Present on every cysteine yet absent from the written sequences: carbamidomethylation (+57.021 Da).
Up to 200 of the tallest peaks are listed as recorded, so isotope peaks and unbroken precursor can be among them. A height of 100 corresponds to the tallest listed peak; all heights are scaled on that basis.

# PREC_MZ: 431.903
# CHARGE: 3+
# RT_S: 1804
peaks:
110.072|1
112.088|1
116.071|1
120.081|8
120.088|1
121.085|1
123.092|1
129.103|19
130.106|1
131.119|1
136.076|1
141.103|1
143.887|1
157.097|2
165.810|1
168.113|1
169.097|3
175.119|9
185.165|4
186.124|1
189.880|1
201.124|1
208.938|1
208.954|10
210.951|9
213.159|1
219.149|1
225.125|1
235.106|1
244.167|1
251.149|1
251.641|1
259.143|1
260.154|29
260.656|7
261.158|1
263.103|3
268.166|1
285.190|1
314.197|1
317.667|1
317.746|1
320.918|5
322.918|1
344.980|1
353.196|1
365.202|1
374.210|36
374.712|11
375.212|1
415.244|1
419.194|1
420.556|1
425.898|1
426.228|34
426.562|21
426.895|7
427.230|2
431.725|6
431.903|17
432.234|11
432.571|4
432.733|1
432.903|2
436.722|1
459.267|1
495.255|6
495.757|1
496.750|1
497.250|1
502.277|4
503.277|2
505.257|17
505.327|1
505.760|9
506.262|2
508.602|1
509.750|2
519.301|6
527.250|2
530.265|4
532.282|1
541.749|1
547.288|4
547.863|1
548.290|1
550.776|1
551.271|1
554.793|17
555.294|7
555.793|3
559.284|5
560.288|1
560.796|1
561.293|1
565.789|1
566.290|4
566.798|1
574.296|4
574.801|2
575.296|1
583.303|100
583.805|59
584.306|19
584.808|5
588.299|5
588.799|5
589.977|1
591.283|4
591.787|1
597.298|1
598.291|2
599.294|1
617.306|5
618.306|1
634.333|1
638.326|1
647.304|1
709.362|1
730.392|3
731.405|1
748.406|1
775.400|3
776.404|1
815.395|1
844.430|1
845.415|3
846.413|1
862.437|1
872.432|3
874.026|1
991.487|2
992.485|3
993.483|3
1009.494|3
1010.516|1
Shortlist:
1. KGVFDLDSTRR - 0.99
Modifications: none
Formula: C55H92N18O18
Matched intensity: 81%
Bonds covered: 8 of 10
Protein match: Probable imidazolonepropionase (AMDHD1, Q96NU7)
Species: Homo sapiens
Precursor neutral mass: 1292.687 Da
Order not fixed by the main ion series: F4-D5, T9-R10
Fragment ions: 175.119 -> y1 +R | 519.301 -> y4 +STR | 260.154 -> y4 2+ | 634.333 -> y5 +D | 317.667 -> y5 2+ | 374.210 -> y6 2+ +L | 505.257 -> y8 2+ +FD | 554.793 -> y9 2+ +V | 583.303 -> y10 2+ +G | 186.124 -> b2 +KG | 285.190 -> b3 +V | 547.288 -> b5 +FD | 775.400 -> b7 +LD | 862.437 -> b8 +S | 314.197 -> y2-NH3 | 415.244 -> y3-NH3 | 502.277 -> y4-NH3 | 251.149 -> y4-H2O 2+ | 251.641 -> y4-NH3 2+ | 617.306 -> y5-NH3 | 730.392 -> y6-NH3 | 365.202 -> y6-H2O 2+ | 992.485 -> y8-NH3 | 574.296 -> y10-H2O 2+ | 168.113 -> b2-H2O | 169.097 -> b2-NH3 | 268.166 -> b3-NH3 | 530.265 -> b5-NH3 | 844.430 -> b8-H2O | 425.898 -> precursor-H2O 3+ | 426.228 -> precursor-NH3 3+ | 431.903 -> precursor 3+ | 129.103 -> internal-GV-CO | 157.097 -> internal-GV | 235.106 -> internal-FD-CO | 263.103 -> internal-FD | 419.194 -> internal-GVFD | 112.088 -> immonium R-NH3 | 120.081 -> immonium F | 121.085 -> immonium F iso1 | 130.106 -> internal-GV-CO iso1 | 260.656 -> y4 2+ iso1 | 261.158 -> y4 2+ iso2 | 374.712 -> y6 2+ iso1 | 375.212 -> y6 2+ iso2 | 426.562 -> precursor-NH3 3+ iso1 | 426.895 -> precursor-NH3 3+ iso2 | 427.230 -> precursor-NH3 3+ iso3 | 432.234 -> precursor 3+ iso1 | 432.571 -> precursor 3+ iso2 | 432.903 -> precursor 3+ iso3 | 503.277 -> y4-NH3 iso1 | 505.760 -> y8 2+ iso1 | 506.262 -> y8 2+ iso2 | 548.290 -> b5 iso1 | 555.294 -> y9 2+ iso1 | 555.793 -> y9 2+ iso2 | 574.801 -> y10-H2O 2+ iso1 | 583.805 -> y10 2+ iso1 | 584.306 -> y10 2+ iso2 | 584.808 -> y10 2+ iso3 | 618.306 -> y5-NH3 iso1 | 776.404 -> b7 iso1 | 993.483 -> y8-NH3 iso1

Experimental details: The sample under study is from Homo sapiens. The fragments were produced by HCD.